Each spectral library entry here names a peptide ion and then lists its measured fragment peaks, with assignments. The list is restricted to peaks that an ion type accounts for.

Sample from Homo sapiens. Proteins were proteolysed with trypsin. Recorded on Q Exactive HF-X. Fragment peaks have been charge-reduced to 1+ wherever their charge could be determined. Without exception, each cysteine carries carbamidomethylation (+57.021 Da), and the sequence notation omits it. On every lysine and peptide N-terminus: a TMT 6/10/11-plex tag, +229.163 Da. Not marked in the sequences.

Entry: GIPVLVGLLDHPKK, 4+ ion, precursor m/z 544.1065
110.071 14 = imm. H; 230.170 15 = intact tag; 253.093 4 = internal DH; 270.181 5 = internal LVG; 287.191 7 = b(1); 372.280 13 = a(2); 376.275 12 = y(1); 400.276 84 = b(2)
455.318 3 = internal PK; 497.328 7 = b(3); 568.402 18 = a(4); 596.397 82 = b(4); 681.486 6 = a(5); 709.481 50 = b(5); 733.533 6 = y(2); 808.550 6 = b(6)
830.586 100 = y(3); 865.571 13 = b(7); 949.634 8 = y(4)-H2O; 967.645 86 = y(4); 1082.672 25 = y(5); 1195.754 23 = y(6); 1308.841 11 = y(7); 1365.862 57 = y(8)
1464.930 25 = y(9); 1578.014 9 = y(10)
ID confidence: 99%

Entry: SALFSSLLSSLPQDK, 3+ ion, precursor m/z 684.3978
120.081 20 = imm. F; 183.149 8 = internal LP-CO; 211.144 5 = internal LP; 230.171 33 = intact tag; 376.276 40 = y(1); 388.240 6 = b(2); 491.303 17 = y(2); 501.324 25 = b(3)
619.362 11 = y(3); 648.393 19 = b(4); 699.388 5 = y(4)-NH3; 716.415 100 = y(4); 735.425 12 = b(5); 804.447 44 = b(6)-H2O; 822.458 33 = b(6); 917.531 15 = b(7)-H2O
935.542 22 = b(7); 1204.680 5 = b(10)-H2O
ID confidence: 99%

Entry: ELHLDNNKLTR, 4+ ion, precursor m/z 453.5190
110.071 100 = imm. H; 112.087 3 = imm. R-NH3; 158.092 4 = y(1)-NH3; 175.119 19 = y(1); 223.155 5 = internal LH-CO; 230.077 3 = internal DN; 230.170 42 = intact tag; 251.150 4 = internal LH
259.140 3 = y(2)-NH3; 276.167 4 = y(2); 331.218 22 = a(1); 359.213 83 = b(1); 389.251 4 = y(3); 444.302 21 = a(2); 472.297 63 = b(2); 581.361 40 = a(3)
586.351 3 = internal NNK; 609.356 24 = b(3); 701.379 3 = internal DNNK; 746.509 2 = y(4); 837.467 6 = b(5); 860.552 2 = y(5); 951.511 3 = b(6); 957.567 3 = y(6)-NH3
974.595 17 = y(6); 1072.595 2 = y(7)-NH3; 1089.622 18 = y(7); 1202.706 13 = y(8); 1339.763 2 = y(9)
ID confidence: 99%

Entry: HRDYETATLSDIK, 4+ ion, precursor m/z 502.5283
102.055 9 = imm. E; 110.071 94 = imm. H; 136.076 11 = imm. Y; 230.170 86 = intact tag; 376.276 100 = y(1); 489.360 29 = y(2); 507.254 8 = b(6)-H2O++; 604.387 15 = y(3)
691.418 14 = y(4); 930.463 16 = b(5); 1031.511 13 = b(6); 1084.536 9 = b(7)-H2O; 1102.549 19 = b(7); 1185.584 26 = b(8)-H2O; 1203.595 8 = b(8)
ID confidence: 99%

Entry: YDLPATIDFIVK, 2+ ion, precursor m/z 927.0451
120.081 6 = imm. F; 136.076 13 = imm. Y; 141.102 5 = internal PA-CO; 169.097 10 = internal PA; 230.170 100 = intact tag; 252.135 5 = internal PAT-H2O; 270.145 7 = internal PAT; 365.239 8 = a(1)
376.276 35 = y(1); 393.233 11 = b(1); 475.345 20 = y(2); 498.256 7 = internal PATID; 508.261 86 = b(2); 588.428 7 = y(3); 593.351 6 = a(3); 621.345 22 = b(3)
735.497 14 = y(4); 789.435 6 = b(5); 850.524 6 = y(5); 890.482 7 = b(6); 1118.594 12 = b(8); 1232.746 12 = y(9); 1265.661 6 = b(9); 1853.084 21 = parent
ID confidence: 99%